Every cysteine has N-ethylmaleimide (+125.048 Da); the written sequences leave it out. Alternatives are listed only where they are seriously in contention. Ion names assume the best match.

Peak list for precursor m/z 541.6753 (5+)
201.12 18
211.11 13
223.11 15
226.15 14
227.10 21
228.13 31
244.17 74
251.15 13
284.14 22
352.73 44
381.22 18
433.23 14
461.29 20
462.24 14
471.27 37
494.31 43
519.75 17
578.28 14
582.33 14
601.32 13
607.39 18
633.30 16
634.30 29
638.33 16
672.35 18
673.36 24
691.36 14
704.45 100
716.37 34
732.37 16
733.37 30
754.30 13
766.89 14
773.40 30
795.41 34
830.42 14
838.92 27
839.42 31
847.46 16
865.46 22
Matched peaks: 211.11 = b2-NH3, 226.15 = y2-H2O, 227.10 = internal-PE, 228.13 = b2, 244.17 = y2, 251.15 = internal-LH, 284.14 = internal-PW, 352.73 = y6^2, 381.22 = y3, 433.23 = b7^2, 461.29 = internal-PLLH, 494.31 = y4, 578.28 = b10-NH3^2, 582.33 = b5, 607.39 = y5, 704.45 = y6, 716.37 = y13^2, 766.89 = y14^2, 795.41 = y15^2, 830.42 = y16-NH3^2, 838.92 = y16^2, 839.42 = y16^2 13C, 865.46 = b7
First choice: VQKPEPWYSGTSSSHNSQPLLHPK, probability 99%
Error: -0.1 ppm | Bond coverage: 12 of 23 | Observed mass: 2703.340 Da

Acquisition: Species of origin: Drosophila melanogaster. Sample conditions: strain: S2R+; material: cells; genotype: control knockdown (lacZ dsRNA). The protein sample was treated with trypsin for digestion. The fragmentation method was HCD, and the measurements were made on Q Exactive Plus.